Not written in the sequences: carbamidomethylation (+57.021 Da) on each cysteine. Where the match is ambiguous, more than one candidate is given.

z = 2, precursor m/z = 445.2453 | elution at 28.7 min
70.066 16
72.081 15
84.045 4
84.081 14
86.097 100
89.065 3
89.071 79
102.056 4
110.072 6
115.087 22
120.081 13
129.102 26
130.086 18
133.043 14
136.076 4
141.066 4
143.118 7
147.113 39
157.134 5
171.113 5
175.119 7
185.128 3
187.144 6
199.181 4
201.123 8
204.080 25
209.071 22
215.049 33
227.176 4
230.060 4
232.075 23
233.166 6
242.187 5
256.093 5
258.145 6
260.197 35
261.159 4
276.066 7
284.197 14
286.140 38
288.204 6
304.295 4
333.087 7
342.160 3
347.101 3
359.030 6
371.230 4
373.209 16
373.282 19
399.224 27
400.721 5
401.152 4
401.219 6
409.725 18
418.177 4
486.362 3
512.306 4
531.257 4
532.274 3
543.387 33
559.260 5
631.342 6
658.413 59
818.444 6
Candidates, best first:
  ACN[Deamidated]GLLLK (firm, 99%)
Modifications: deamidation on N3
Molecular formula: C38H68N10O12S
Calculated monoisotopic mass: 888.4739 Da
Error: +2.4 ppm
Matched intensity: 61%
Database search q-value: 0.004
From protein: Enolase 2 (ENO2, Q9BPL7)
Peak identities: {"84.081": "imm K-NH3", "86.097": "imm L/I", "129.102": "y1-H2O", "130.086": "y1-NH3", "133.043": "imm C(cam)", "143.118": "internal GL-CO", "147.113": "y1", "171.113": "internal GL", "199.181": "internal LL-CO", "204.080": "a2", "227.176": "internal LL", "232.075": "b2", "242.187": "y2-H2O", "260.197": "y2", "276.066": "internal CN[Deamidated]", "284.197": "internal GLL", "286.140": "internal N[Deamidated]GL", "333.087": "internal CN[Deamidated]G", "347.101": "b3", "373.282": "y3", "399.224": "internal N[Deamidated]GLL", "409.725": "y7 2+", "486.362": "y4", "543.387": "y5", "658.413": "y6", "818.444": "y7"}

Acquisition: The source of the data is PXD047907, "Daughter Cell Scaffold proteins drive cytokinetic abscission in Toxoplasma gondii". The sample comes from Toxoplasma gondii GT1. Conditions of this sample: material: tachyzoites. Proteins were digested with trypsin. The peptides were measured on Q Exactive.